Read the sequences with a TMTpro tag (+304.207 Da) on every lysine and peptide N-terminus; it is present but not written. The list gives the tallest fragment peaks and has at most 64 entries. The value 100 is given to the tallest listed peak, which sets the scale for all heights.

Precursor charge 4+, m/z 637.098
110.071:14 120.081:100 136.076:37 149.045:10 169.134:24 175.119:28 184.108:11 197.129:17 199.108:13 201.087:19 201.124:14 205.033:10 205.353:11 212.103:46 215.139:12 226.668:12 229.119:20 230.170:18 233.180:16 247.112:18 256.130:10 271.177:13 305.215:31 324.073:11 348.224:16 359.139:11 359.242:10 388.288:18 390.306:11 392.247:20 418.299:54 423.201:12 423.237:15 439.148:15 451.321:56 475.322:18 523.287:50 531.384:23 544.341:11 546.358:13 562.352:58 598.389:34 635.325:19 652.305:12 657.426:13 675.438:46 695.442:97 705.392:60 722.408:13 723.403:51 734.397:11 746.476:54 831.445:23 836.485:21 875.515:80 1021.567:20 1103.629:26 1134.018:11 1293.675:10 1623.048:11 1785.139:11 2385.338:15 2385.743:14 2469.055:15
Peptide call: SMISLAGGLPNPNM(ox)FPFK (0.90)
Chemical formula: C104[13C]14H187N23[15N]4O30S2; Calculated monoisotopic mass: 2544.3730 Da; Intensity explained: 36%; Bonds covered: 8 of 17; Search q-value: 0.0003; Neutral mass: 2544.363 Da; Residues the ladder does not order: I3-S4, A6-G8, L9-F15
Matched peaks:
m/z 120.081: imm F
m/z 305.215: tag ion
m/z 348.224: y(3)++
m/z 359.139: internal PNM(ox)
m/z 392.247: b(1)+
m/z 423.201: internal PNPN
m/z 451.321: y(1)+
m/z 523.287: b(2)+
m/z 598.389: y(2)+
m/z 695.442: y(3)+
m/z 705.392: b(4)-H2O+
m/z 723.403: b(4)+
m/z 836.485: b(5)+
m/z 1021.567: b(8)+

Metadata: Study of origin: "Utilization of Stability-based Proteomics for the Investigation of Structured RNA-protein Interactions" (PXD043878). Source organism: Homo sapiens. Recorded for this sample: strain: LNCaP; material: nuclear lysate. Digestion of the proteins employed trypsin. Spectra were recorded on Orbitrap Exploris 480 using HCD fragmentation.